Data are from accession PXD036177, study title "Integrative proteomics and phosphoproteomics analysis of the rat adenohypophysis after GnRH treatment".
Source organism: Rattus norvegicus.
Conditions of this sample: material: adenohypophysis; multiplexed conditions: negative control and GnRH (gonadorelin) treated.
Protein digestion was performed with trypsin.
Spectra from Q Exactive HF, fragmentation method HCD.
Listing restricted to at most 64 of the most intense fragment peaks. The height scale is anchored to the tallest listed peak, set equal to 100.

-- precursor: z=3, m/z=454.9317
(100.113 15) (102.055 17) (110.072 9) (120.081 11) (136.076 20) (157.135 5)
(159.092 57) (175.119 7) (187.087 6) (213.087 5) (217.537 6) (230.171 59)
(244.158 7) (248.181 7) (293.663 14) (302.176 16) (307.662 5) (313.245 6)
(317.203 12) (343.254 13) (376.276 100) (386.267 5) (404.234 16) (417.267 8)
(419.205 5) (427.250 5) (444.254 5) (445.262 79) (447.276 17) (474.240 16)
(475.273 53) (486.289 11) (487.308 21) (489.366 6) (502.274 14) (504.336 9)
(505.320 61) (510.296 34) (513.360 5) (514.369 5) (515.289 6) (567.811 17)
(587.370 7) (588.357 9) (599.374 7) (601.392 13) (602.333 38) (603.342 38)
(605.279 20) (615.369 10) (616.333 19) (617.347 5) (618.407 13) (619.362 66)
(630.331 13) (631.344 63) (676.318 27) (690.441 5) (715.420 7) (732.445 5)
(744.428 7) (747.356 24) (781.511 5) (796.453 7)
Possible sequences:
1. [+229.1629]-SQWLNEK[+229.1629]	near certain
Modified residues: a TMT 6/10/11-plex tag on the N-terminus and a TMT 6/10/11-plex tag on K7; Molecular formula: C56[13C]8H101N13[15N]2O17; Precursor mass error: +1.7 ppm; Explained intensity: 55%; Measured neutral mass: 1361.773 Da; Residues whose order the peaks leave open: none
Fragment assignments: {"102.06": "imm E", "159.09": "imm W", "230.17": "cleaved tag", "244.16": "y(2)-H2O 2+", "317.20": "b(1)", "376.28": "y(1)", "417.27": "a(2)", "427.25": "b(2)-H2O", "445.26": "b(2)", "487.31": "y(2)-H2O", "505.32": "y(2)", "515.29": "y(6)-NH3 2+", "602.33": "y(3)-NH3", "603.34": "a(3)", "619.36": "y(3)", "631.34": "b(3)", "715.42": "y(4)-NH3", "732.45": "y(4)", "744.43": "b(4)"}
Likely interfering peptide: [+229.1629]-EDMAALEK[+229.1629] (3+), giving b(2) 474.24, b(3) 605.28, y(3) 618.41, b(4) 676.32, b(5) 747.36